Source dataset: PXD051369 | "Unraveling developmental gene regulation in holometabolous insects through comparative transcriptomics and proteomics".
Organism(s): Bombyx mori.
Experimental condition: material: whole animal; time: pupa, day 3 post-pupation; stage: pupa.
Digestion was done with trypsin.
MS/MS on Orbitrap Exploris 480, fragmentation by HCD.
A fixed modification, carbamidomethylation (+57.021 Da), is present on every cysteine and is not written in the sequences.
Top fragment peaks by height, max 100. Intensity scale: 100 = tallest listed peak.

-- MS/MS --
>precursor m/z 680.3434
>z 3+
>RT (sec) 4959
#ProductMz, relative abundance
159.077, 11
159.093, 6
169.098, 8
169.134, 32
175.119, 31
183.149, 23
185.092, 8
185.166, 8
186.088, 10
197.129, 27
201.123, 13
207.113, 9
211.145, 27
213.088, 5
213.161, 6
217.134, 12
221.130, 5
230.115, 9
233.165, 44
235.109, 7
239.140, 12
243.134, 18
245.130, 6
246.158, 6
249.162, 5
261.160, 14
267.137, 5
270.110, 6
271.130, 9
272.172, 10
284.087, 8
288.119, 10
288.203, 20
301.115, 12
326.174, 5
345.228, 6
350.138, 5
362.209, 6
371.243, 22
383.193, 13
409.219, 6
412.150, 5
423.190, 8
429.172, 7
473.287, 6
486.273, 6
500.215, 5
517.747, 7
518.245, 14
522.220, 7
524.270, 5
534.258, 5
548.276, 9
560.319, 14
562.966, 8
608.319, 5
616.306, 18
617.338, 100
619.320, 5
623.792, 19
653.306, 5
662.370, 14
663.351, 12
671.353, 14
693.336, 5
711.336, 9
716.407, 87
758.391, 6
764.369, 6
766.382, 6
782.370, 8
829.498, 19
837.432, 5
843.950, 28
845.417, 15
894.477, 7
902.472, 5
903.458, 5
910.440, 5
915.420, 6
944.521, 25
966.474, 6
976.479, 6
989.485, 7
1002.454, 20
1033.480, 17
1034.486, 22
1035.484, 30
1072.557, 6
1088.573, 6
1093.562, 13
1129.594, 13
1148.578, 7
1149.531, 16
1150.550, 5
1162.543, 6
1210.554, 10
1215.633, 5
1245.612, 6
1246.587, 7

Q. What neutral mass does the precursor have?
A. The neutral mass is 2038.008 Da, from (m/z − 1.00728) × 3.

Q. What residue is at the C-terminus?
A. R = arginine.

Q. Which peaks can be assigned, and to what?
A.
175.119  y1 +R
246.158  y2 +A
345.228  y3 +V
473.287  y4 +Q
560.319  y5 +S
617.338  y6 +G
716.407  y7 +V
829.498  y8 +I
944.521  y9 +D
1072.557  y10 +Q
1129.594  y11 +G
261.160  b2 +FI
362.209  b3 +T
548.276  b5 +AD
711.336  b6 +Y
782.370  b7 +A
910.440  b8 +Q
1210.554  b11 +GQD
693.336  b6-H2O
764.369  b7-H2O
233.165  a2
270.110  int(TAD-H2O)
288.119  int(TAD)
301.115  int(GQD)
350.138  int(ADY)
429.172  int(QGQD)

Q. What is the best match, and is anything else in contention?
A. {"FITADYAQGQDIVGSQVAR": "very strong, 99%"}

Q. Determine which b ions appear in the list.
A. b2, b3, b5, b6, b7, b8 and b11.